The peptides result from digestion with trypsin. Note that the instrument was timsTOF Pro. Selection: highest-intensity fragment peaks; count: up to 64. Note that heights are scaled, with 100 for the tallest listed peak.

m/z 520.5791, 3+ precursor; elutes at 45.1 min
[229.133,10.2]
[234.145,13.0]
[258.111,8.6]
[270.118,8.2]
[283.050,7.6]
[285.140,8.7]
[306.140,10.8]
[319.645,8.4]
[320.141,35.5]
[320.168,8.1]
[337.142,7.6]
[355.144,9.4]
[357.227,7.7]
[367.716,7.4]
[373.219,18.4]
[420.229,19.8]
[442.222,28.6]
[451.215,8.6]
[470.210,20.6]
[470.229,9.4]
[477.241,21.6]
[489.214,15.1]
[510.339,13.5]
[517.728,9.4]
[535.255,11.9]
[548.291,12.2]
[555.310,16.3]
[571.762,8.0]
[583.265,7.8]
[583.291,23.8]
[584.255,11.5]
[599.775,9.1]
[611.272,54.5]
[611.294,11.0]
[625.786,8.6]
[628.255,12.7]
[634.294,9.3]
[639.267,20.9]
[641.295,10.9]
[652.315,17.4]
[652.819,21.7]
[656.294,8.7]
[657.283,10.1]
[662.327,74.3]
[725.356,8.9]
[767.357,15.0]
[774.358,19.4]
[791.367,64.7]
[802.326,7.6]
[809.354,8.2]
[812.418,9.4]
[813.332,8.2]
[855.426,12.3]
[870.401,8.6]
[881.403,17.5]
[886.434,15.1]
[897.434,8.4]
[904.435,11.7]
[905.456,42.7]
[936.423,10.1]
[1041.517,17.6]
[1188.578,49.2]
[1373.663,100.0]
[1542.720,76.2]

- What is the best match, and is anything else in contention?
  1. WANFHLENAGWSK | 99%

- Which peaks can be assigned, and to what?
  y2 at 234.145 | y3 at 420.229 | y4 at 477.241 | y5 at 548.291 | y6 at 662.327 | y7 at 791.367 | y9 at 1041.517 | y10 at 1188.578 | y12 at 1373.663 | b5 at 656.294 | y8-H2O at 886.434 | b3-NH3 at 355.144 | b5-NH3 at 639.267 | b5-H2O^2 at 319.645 | b5-NH3^2 at 320.141 | b7-NH3 at 881.403

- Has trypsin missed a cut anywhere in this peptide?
  No, none.